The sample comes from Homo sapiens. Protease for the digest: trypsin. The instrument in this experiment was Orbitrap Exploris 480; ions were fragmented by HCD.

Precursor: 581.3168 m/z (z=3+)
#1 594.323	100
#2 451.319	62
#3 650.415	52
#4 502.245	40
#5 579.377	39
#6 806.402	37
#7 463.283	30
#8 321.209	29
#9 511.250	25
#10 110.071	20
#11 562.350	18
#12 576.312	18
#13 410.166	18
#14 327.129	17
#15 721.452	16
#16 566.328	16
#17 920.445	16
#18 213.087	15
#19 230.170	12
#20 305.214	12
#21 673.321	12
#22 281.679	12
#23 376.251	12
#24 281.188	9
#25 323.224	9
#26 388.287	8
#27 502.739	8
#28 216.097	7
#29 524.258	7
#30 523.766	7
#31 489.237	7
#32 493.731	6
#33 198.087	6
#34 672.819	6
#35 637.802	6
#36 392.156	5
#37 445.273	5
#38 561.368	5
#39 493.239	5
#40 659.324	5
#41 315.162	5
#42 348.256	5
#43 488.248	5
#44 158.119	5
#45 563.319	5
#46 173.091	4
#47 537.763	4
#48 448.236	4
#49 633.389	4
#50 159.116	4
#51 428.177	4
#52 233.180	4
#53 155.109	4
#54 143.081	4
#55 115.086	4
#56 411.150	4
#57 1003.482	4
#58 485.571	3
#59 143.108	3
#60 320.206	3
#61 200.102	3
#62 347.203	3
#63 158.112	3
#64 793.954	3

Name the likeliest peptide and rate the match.
- (tmtpro)-ASMPDNTAAQK(tmtpro) (99%)

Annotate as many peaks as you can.
451.319  y1
579.377  y2
650.415  y3
721.452  y4
376.251  b1
463.283  b2
594.323  b3
806.402  b5
920.445  b6
561.368  y2-H2O
562.350  y2-NH3
281.679  y2-NH3^2+
633.389  y3-NH3
445.273  b2-H2O
576.312  b3-H2O
1003.482  b7-H2O
348.256  a1
566.328  a3
115.086  AA-CO internal
143.081  AA internal
173.091  TA internal
198.087  NT-H2O internal
200.102  AQ internal
213.087  PD internal
216.097  NT internal
327.129  PDN internal
428.177  PDNT internal
305.214  tag ion

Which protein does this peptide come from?
Myosin-11 (MYH11, P35749), residues 370 to 380 (other genes whose proteins hold it: 1).

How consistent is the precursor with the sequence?
Theory gives m/z 581.3181; the error is then -2.3 ppm.

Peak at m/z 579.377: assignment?
m/z 579.377: y2, the last 2 residues (QK), charge 1+.

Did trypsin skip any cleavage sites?
The peptide contains none.